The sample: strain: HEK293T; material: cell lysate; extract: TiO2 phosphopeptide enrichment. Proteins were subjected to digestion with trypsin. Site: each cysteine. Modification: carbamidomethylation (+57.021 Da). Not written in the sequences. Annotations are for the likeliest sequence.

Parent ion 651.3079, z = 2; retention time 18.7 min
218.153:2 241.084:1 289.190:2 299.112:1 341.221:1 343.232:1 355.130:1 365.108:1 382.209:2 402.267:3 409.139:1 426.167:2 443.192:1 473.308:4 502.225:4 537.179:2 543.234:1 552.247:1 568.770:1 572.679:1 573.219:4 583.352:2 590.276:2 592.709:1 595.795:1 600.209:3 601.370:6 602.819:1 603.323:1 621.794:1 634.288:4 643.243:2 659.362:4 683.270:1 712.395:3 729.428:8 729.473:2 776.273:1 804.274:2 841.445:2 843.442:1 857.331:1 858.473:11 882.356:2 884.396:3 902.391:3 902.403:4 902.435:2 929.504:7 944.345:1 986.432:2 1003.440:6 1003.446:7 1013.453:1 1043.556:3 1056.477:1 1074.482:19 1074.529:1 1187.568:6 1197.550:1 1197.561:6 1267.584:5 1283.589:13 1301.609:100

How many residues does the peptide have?
It contains 10 residues.

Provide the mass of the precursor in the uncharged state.
Evaluating 2 × (m/z − 1.00728) gives 1300.601 Da.

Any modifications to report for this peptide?
Yes, it is modified: phosphorylation on Y5.

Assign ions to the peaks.
343.232 y3 +PVK, 659.362 y5 +CR, 902.391 y6 +Y[+79.9663], 1003.440 y7 +T, 502.225 y7^2, 1074.482 y8 +A, 1187.568 y9 +L, 643.243 b5, 443.192 y6-17^2, 1056.477 y8-18, 382.209 b4-18, 1301.609 prec

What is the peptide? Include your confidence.
1. NLATY[+79.9663]CRPVK (very strong, 99%)